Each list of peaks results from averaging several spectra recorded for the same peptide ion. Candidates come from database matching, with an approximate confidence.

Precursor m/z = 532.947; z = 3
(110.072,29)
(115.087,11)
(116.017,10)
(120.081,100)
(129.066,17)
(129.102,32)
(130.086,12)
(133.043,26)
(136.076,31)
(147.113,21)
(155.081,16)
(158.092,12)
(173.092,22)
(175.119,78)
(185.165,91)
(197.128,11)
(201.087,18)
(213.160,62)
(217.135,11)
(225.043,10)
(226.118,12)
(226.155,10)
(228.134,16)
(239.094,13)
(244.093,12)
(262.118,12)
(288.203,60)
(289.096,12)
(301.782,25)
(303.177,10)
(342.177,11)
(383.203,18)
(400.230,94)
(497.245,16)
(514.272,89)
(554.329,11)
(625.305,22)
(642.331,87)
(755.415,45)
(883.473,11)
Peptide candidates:
1. IVLNNC(+57.02)QLQNPQR: 99%
Molecular formula: C66H113N23O21S
Monoisotopic mass: 1595.8202 Da
Explained intensity: 60%
Organism: Escherichia coli
Interpreted peaks:
mz,ion
133.04,imm C(cam)
158.09,y1-NH3
175.12,y1
185.17,a2
213.16,b2
226.12,int. PQ
228.13,int. LN
289.10,int. C(+57.02)Q
303.18,y2
342.18,int. LNN
383.20,y3-NH3
400.23,y3
497.25,y4-NH3
514.27,y4
554.33,b5
625.31,y5-NH3
642.33,y5
755.42,y6
883.47,y7

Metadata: The origin of the sample is Escherichia coli. Fragmentation by HCD.